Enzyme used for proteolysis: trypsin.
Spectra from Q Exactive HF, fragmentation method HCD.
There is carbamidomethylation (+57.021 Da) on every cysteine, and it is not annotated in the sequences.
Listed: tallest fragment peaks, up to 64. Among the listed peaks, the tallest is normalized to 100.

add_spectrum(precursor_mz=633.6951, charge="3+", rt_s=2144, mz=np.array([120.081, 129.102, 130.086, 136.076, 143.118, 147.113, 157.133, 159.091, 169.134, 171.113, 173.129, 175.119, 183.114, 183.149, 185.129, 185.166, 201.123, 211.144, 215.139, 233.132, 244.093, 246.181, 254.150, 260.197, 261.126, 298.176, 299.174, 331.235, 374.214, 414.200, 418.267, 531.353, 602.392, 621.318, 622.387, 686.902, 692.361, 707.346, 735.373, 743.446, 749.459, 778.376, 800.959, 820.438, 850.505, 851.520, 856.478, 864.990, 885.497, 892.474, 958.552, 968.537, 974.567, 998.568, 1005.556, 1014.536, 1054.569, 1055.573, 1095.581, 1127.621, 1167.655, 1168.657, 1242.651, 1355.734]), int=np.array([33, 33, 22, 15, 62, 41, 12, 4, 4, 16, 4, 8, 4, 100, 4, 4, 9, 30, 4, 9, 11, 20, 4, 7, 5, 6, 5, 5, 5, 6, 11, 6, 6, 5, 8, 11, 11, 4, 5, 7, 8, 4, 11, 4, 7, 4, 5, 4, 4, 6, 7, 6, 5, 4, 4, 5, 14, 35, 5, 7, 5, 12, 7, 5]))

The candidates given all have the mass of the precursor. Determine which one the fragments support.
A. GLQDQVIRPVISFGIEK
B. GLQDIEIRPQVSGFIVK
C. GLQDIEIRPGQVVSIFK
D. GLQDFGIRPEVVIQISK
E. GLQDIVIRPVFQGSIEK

B fits best.

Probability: 99%
Fragment annotation: 143.118 (a(2)) | 147.113 (y(1)) | 120.081 (immonium F) | 129.102 (y(1)-H2O) | 130.086 (y(1)-NH3) | 246.181 (y(2)) | 171.113 (b(2)) | 686.902 (y(12)²⁺) | 800.959 (y(14)²⁺) | 622.387 (y(11)²⁺) | 749.459 (y(7)) | 743.446 (y(13)²⁺) | 414.200 (b(4)) | 856.478 (y(15)-NH3²⁺) | 299.174 (b(3)) | 974.567 (y(9)) | 1005.556 (b(9)-NH3) | 864.990 (y(15)²⁺)